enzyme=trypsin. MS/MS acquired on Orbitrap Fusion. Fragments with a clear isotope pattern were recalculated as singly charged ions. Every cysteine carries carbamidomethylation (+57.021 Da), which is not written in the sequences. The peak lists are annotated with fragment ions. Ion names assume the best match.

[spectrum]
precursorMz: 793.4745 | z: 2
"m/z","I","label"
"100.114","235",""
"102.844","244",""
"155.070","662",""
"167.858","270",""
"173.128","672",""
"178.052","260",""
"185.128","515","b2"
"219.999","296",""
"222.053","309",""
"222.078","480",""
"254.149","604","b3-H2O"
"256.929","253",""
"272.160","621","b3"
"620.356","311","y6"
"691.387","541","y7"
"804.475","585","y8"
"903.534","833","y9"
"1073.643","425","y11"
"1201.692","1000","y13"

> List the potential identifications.
1) LASIGAGLVLAGFGLAR (prob. 99%)

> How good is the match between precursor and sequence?
That is an error of -0.5 ppm, since the calculated m/z is 793.4749.